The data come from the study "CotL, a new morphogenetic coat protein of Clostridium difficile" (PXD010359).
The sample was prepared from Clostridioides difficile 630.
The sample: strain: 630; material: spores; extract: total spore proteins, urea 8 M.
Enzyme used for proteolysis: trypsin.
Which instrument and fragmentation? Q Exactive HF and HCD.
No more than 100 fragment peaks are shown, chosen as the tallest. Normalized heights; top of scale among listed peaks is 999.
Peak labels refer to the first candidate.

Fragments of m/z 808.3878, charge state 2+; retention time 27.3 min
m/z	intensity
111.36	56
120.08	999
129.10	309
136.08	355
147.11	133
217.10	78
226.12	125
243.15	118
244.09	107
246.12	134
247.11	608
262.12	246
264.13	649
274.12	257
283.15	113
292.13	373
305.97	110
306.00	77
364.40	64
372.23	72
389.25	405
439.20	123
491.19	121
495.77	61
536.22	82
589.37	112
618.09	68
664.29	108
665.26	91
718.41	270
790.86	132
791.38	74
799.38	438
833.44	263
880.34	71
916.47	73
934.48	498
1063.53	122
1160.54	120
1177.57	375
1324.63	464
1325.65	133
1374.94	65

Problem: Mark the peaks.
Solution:
- 120.08: imm(F)
- 129.10: y1-H2O
- 136.08: imm(Y)
- 147.11: y1
- 243.15: int. NK
- 244.09: int. NE
- 262.12: int. FN
- 264.13: a2
- 274.12: b2-H2O
- 292.13: b2
- 372.23: y3-NH3
- 389.25: y3
- 439.20: b3
- 536.22: b4-NH3
- 589.37: y5
- 665.26: b5-NH3
- 718.41: y6
- 799.38: parent-H2O^2
- 833.44: y7
- 880.34: b7-H2O
- 916.47: y8-H2O
- 934.48: y8
- 1063.53: y9
- 1160.54: y10-NH3
- 1177.57: y10
- 1324.63: y11

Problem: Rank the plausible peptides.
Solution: QYFNETDETVNKK [0.90]

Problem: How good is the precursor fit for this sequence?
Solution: Error +5.2 ppm vs. calculated m/z 808.3836.

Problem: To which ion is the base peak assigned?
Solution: m/z 120.08 is due to imm(F), that is, the immonium ion of phenylalanine.